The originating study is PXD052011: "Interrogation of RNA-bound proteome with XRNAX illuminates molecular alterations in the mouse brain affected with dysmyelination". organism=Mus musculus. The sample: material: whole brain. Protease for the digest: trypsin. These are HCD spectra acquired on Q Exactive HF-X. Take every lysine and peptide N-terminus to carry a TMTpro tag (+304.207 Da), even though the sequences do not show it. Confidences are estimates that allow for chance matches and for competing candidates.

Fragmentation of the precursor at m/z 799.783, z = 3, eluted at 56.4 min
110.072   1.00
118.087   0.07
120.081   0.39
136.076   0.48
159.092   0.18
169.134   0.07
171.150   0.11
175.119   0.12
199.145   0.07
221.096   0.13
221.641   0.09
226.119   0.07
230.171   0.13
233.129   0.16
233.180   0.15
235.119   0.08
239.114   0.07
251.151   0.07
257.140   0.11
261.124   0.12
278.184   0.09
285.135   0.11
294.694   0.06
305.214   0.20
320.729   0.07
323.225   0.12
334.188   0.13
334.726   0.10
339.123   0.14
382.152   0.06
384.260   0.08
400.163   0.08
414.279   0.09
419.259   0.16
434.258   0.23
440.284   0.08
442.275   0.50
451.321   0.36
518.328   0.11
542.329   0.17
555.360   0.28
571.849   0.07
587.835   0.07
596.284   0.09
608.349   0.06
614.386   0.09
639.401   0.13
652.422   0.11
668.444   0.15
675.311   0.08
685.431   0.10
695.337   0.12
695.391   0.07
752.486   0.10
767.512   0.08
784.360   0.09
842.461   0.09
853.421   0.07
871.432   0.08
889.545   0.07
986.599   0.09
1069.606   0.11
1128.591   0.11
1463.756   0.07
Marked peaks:
110.072,Imm-H
159.092,Imm-W
305.214,cleaved tag
434.258,b1
451.321,y1
542.329,y7^2+
639.401,y3
752.486,y4
889.545,y5
986.599,y6
1128.591,b9
Candidates, best first: {"EPPLGASGDWPPHLSTK": 0.90}
Modified residues: only the fixed ones
Theoretical neutral mass: 2396.2985 Da
Precursor neutral mass: 2396.327 Da
Order not fixed by the main ion series: P2-D9, S15-T16